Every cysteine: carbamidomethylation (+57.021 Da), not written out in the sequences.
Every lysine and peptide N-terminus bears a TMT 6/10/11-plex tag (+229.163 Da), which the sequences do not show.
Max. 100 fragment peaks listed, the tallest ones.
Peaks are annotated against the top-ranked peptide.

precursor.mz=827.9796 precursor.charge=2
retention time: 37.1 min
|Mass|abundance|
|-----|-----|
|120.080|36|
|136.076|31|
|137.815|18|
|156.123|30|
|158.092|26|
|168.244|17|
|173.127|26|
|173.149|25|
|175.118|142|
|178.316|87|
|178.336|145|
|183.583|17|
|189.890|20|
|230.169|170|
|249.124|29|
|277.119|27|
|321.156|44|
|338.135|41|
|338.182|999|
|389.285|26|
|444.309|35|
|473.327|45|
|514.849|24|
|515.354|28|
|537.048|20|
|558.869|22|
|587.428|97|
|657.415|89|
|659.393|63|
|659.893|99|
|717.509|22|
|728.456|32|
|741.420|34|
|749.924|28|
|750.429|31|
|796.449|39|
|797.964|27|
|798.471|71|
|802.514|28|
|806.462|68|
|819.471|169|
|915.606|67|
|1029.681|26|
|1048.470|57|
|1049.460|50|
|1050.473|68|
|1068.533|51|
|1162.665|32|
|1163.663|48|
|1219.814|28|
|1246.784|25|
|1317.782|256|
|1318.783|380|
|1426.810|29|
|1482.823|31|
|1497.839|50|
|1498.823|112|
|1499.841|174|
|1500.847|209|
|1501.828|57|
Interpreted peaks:
  175.118 y1
  338.182 y2
  1068.533 y10
  587.428 b1
  802.514 b4
  915.606 b5
  514.849 b6(2+)
  1317.782 b9
  659.393 b9(2+)
  158.092 y1-17
  321.156 y2-17
  717.509 a3
  819.471 precursor-17(2+)
  136.076 imm Y
  230.169 intact tag
  515.354 b6(2+) isotope
  659.893 b9(2+) isotope
  1318.783 b9 isotope
Rank 1: KGTGLLSSDYR - 0.99
Mods: only the fixed ones; Backbone bonds with an ion: 6 of 10; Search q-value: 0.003; Source protein: Zinc finger CCCH-type antiviral protein 1 (ZC3HAV1, Q7Z2W4); Location: 401-411; Observed mass: 1653.945 Da

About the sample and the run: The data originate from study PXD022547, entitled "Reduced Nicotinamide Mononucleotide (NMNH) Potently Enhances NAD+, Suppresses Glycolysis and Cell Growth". The sample under study is from Homo sapiens. The sample: material: cultured cells. Proteins were subjected to digestion with trypsin. The instrument was Orbitrap Fusion Lumos, and the fragmentation method was HCD.